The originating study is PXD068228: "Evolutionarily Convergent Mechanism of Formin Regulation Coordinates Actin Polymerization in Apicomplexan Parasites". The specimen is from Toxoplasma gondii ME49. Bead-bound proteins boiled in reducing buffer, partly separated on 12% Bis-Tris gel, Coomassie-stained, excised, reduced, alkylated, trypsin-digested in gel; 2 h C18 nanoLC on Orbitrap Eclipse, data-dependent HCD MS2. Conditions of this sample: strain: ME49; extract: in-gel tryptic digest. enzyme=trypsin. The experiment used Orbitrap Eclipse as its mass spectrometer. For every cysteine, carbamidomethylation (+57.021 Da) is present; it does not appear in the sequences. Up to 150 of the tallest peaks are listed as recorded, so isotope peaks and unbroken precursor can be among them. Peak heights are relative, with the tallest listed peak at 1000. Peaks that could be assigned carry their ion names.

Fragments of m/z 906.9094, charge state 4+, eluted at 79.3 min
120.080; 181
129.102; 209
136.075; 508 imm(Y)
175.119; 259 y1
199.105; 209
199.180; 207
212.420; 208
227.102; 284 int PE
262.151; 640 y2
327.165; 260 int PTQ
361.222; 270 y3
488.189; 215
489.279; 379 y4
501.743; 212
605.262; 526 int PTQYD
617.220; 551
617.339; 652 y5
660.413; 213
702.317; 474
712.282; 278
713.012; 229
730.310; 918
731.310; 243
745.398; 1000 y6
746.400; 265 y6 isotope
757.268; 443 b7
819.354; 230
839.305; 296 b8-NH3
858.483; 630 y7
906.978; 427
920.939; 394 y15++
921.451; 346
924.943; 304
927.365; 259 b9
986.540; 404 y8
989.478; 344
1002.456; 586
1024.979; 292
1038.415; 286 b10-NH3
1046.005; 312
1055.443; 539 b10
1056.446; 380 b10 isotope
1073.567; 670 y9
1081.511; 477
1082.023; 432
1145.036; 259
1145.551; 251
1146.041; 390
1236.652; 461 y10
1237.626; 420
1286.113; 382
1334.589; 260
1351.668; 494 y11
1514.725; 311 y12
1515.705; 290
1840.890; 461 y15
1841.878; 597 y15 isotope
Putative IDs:
#1 M(ox)GSMGNYVAQPEGGM(ox)EIPTQYDYSQLQQQVSR	55%
#2 MGSM(ox)GNYVAQPEGGM(ox)EIPTQYDYSQLQQQVSR	45%
Precursor neutral mass: 3623.608 Da